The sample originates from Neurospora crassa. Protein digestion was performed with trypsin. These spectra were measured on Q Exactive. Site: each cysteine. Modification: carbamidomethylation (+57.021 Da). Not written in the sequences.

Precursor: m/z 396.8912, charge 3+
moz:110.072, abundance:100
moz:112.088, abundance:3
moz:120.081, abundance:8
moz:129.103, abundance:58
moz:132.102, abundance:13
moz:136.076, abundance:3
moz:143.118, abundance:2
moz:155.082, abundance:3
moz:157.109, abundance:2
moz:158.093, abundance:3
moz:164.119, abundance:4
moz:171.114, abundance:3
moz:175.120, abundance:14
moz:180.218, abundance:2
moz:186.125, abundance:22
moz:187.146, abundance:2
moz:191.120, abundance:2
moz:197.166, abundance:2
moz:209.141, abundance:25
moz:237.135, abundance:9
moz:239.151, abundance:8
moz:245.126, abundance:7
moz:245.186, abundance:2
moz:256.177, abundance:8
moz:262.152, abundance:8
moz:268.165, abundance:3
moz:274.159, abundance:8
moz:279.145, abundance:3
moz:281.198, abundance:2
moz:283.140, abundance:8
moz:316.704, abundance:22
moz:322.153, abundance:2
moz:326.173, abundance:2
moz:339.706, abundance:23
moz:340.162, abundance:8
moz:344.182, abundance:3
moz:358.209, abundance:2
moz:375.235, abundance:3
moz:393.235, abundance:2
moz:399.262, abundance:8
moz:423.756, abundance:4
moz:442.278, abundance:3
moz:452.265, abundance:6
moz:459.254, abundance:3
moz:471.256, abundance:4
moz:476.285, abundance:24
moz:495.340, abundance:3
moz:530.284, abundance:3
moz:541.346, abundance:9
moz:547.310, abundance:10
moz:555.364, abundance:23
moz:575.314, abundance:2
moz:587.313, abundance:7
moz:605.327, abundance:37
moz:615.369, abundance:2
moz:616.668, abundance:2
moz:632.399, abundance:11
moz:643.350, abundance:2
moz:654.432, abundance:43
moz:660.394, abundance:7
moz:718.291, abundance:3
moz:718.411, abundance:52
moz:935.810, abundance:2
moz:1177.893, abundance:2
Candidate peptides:
* LGDGKLETLSR (99%)
Modifications: none
Elemental formula: C50H89N15O18
Calculated monoisotopic mass: 1187.6510 Da
Precursor mass error: +0.6 ppm
Protein match: Small ribosomal subunit protein bS6m (mrp17, Q7SB95)
Location: 95-105
Protein's organism: Neurospora crassa
What each peak is:
moz:110.072, abundance:100, annotation:?
moz:112.088, abundance:3, annotation:immonium R-NH3
moz:120.081, abundance:8, annotation:?
moz:129.103, abundance:58, annotation:?
moz:132.102, abundance:13, annotation:?
moz:136.076, abundance:3, annotation:?
moz:143.118, abundance:2, annotation:a2
moz:155.082, abundance:3, annotation:?
moz:157.109, abundance:2, annotation:y1-H2O
moz:158.093, abundance:3, annotation:y1-NH3
moz:164.119, abundance:4, annotation:?
moz:171.114, abundance:3, annotation:b2
moz:175.120, abundance:14, annotation:y1
moz:180.218, abundance:2, annotation:?
moz:186.125, abundance:22, annotation:?
moz:187.146, abundance:2, annotation:?
moz:191.120, abundance:2, annotation:?
moz:197.166, abundance:2, annotation:?
moz:209.141, abundance:25, annotation:?
moz:237.135, abundance:9, annotation:?
moz:239.151, abundance:8, annotation:?
moz:245.126, abundance:7, annotation:y2-NH3
moz:245.186, abundance:2, annotation:?
moz:256.177, abundance:8, annotation:?
moz:262.152, abundance:8, annotation:y2
moz:268.165, abundance:3, annotation:?
moz:274.159, abundance:8, annotation:?
moz:279.145, abundance:3, annotation:?
moz:281.198, abundance:2, annotation:?
moz:283.140, abundance:8, annotation:?
moz:316.704, abundance:22, annotation:?
moz:322.153, abundance:2, annotation:?
moz:326.173, abundance:2, annotation:int. LET-H2O
moz:339.706, abundance:23, annotation:?
moz:340.162, abundance:8, annotation:?
moz:344.182, abundance:3, annotation:int. LET
moz:358.209, abundance:2, annotation:y3-NH3
moz:375.235, abundance:3, annotation:y3
moz:393.235, abundance:2, annotation:?
moz:399.262, abundance:8, annotation:?
moz:423.756, abundance:4, annotation:y7++
moz:442.278, abundance:3, annotation:?
moz:452.265, abundance:6, annotation:y8++
moz:459.254, abundance:3, annotation:y4-NH3
moz:471.256, abundance:4, annotation:b5
moz:476.285, abundance:24, annotation:y4
moz:495.340, abundance:3, annotation:?
moz:530.284, abundance:3, annotation:?
moz:541.346, abundance:9, annotation:?
moz:547.310, abundance:10, annotation:?
moz:555.364, abundance:23, annotation:?
moz:575.314, abundance:2, annotation:?
moz:587.313, abundance:7, annotation:y5-H2O
moz:605.327, abundance:37, annotation:y5
moz:615.369, abundance:2, annotation:?
moz:616.668, abundance:2, annotation:?
moz:632.399, abundance:11, annotation:?
moz:643.350, abundance:2, annotation:?
moz:654.432, abundance:43, annotation:?
moz:660.394, abundance:7, annotation:?
moz:718.291, abundance:3, annotation:?
moz:718.411, abundance:52, annotation:y6
moz:935.810, abundance:2, annotation:?
moz:1177.893, abundance:2, annotation:?